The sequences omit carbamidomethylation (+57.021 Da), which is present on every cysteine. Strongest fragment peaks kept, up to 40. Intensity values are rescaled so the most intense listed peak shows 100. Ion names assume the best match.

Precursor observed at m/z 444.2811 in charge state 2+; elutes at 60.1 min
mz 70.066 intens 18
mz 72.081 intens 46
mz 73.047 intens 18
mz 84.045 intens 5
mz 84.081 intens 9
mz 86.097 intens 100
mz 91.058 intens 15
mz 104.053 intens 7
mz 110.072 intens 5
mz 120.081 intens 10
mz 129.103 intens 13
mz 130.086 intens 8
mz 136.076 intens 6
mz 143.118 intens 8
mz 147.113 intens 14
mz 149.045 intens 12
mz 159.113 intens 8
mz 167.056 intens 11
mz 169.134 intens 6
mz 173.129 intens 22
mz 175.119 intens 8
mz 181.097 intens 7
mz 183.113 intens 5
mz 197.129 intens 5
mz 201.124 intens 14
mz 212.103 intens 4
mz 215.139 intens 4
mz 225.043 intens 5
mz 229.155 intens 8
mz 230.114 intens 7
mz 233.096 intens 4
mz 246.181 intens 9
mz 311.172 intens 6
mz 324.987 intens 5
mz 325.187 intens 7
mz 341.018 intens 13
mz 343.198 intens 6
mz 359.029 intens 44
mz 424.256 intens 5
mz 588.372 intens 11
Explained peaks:
147.113 y1 +K
246.181 y2 +V
588.372 y6
201.124 b2 +LS
129.103 y1-H2O
130.086 y1-NH3
229.155 y2-NH3
183.113 b2-H2O
173.129 a2
197.129 int. TI-H2O
212.103 int. GAT-H2O
215.139 int. TI
230.114 int. GAT
343.198 int. GATI
72.081 immonium V
84.081 immonium K-NH3
86.097 immonium L/I
Match: LSVGATIVK
Match confidence: 0.99
PTMs: none; Molecular formula: C40H74N10O12; Error: -1.3 ppm; Share of listed intensity explained: 55%; Bond coverage: 4 of 8; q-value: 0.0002; Precursor neutral mass: 886.548 Da

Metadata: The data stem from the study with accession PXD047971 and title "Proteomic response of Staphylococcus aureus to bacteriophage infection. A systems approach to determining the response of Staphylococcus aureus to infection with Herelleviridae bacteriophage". The analysed material came from Staphylococcus aureus. Experimental condition: strain: SA191REV (sequence type 239); material: cells; medium: LB. The peptides result from digestion with trypsin. The instrument in this experiment was Q Exactive HF.